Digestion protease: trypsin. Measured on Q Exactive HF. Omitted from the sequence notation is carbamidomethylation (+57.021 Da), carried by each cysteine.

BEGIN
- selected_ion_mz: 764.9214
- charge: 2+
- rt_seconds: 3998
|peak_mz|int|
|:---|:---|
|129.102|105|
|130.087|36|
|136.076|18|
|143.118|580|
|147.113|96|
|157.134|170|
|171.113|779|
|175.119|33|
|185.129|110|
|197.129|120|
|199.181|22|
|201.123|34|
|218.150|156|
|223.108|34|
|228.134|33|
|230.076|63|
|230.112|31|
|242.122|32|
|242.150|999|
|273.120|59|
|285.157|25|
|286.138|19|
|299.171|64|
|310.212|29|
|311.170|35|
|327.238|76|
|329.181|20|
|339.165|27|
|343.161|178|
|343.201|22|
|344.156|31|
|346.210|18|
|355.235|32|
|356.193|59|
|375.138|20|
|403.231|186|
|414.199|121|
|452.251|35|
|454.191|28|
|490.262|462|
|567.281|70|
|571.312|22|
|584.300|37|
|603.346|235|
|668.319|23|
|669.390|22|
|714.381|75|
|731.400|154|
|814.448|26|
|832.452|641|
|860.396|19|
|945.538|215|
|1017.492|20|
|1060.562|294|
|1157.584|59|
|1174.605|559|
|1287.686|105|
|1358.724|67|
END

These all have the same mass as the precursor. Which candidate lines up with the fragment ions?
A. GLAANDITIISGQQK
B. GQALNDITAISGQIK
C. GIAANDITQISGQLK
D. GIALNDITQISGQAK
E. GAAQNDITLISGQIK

Which one? D, GIALNDITQISGQAK.

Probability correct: 99%
Peak annotations:
mz,ion
129.102,y1-H2O
130.087,y1-NH3
143.118,a2
147.113,y1
157.134,int. IA-CO
171.113,b2
185.129,int. IA
201.123,y2-NH3
218.150,y2
228.134,int. LN
230.076,int. ND
230.112,int. TQ
242.150,b3
273.120,int. SGQ
299.171,int. ALN
327.238,a4
329.181,y3-NH3
343.161,int. LND
343.201,int. ITQ
344.156,int. SGQA
346.210,y3
355.235,b4
403.231,y4
414.199,int. ALND
452.251,b5-NH3
490.262,y5
567.281,b6-NH3
584.300,b6
603.346,y6
714.381,y7-NH3
731.400,y7
814.448,y8-H2O
832.452,y8
945.538,y9
1060.562,y10
1157.584,y11-NH3
1174.605,y11
1287.686,y12
1358.724,y13